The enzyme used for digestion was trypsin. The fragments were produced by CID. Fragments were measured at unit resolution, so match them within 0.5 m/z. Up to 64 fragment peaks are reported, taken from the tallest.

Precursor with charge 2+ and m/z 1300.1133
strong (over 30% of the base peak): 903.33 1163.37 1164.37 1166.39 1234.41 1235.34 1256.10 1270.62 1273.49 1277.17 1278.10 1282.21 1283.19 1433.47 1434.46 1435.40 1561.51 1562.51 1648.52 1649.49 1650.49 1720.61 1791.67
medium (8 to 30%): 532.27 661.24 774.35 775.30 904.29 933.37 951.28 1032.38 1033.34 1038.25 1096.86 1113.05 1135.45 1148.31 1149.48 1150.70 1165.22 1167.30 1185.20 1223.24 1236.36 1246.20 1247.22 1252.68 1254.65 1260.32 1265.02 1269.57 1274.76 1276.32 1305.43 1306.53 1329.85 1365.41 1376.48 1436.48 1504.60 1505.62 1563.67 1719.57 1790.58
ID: MVVSTYQAASGAGAAAMEELEQQTR
P(correct): 99%
Elemental formula: C107H175N31O40S2 | Calculated mass: 2598.2054 Da | Mass error: +2.6 ppm | Backbone bonds with an ion: 15 of 24 | Residues the ladder does not order: M1-V3, S4-Q7, E21-R25
Peak identities: y5 (661.24), y6 (774.35), y7 (903.33), y8 (1032.38), y9 (1163.37), y10 (1234.41), y11 (1305.43), y12 (1376.48), y13 (1433.47), y14 (1504.60), y15 (1561.51), y16 (1648.52), y17 (1719.57), y18 (1790.58), y22^2 (1135.45), b9 (951.28), b10 (1038.25), b12 (1166.39), b15 (1365.41), b9-H2O (933.37), b12-H2O (1148.31), y7 isotope (904.29), b12-H2O isotope (1149.48), y9 isotope (1164.37), b12 isotope (1167.30), y13 isotope (1434.46), y14 isotope (1505.62), y15 isotope (1562.51), y16 isotope (1649.49)